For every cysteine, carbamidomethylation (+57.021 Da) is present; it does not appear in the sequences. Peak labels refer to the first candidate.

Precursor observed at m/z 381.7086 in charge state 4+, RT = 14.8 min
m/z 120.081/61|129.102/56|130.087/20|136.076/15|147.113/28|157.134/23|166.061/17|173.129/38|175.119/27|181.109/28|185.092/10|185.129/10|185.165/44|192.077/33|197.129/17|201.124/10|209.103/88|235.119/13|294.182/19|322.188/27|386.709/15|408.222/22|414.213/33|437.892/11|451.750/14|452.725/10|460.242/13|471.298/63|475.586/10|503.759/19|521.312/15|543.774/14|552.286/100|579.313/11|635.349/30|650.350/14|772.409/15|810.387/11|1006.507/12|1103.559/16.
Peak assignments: y(1)+ = 147.113, y(2)+ = 294.182, y(3)+ = 408.222, y(4)+ = 521.312, y(5)+ = 635.349, y(6)+ = 772.409, y(6)++ = 386.709, y(7)++ = 460.242, y(8)+ = 1006.507, y(8)++ = 503.759, y(9)+ = 1103.559, y(9)++ = 552.286, y(10)+++ = 414.213, y(11)+++ = 437.892, y(12)+++ = 475.586, y(1)-H2O+ = 129.102, y(1)-NH3+ = 130.087, y(9)-NH3++ = 543.774, a(2)+ = 185.165, internal-IA-CO = 157.134, internal-AH-CO = 181.109, internal-PS = 185.092, internal-IA = 185.129, internal-AH = 209.103, internal-HP = 235.119, internal-IAH = 322.188, Imm-F = 120.081
Candidate: VIAHPSFHNINFK
How sure: very strong, 99%
Molecular formula: C72H106N20O17
Monoisotopic mass: 1522.8045 Da
Precursor error: +0.5 ppm
Matched intensity: 73%
Cleavages seen: 12 of 12
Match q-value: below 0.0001
Precursor neutral mass: 1522.805 Da
Order not fixed by the main ion series: none

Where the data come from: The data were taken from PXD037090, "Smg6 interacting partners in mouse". Sample source (organism): Mus musculus. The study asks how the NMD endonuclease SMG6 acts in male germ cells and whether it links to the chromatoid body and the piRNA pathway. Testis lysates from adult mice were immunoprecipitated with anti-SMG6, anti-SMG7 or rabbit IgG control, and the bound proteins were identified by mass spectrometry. Protein digestion was performed with trypsin. Fragment spectra were generated by HCD and measured on LTQ Orbitrap Elite.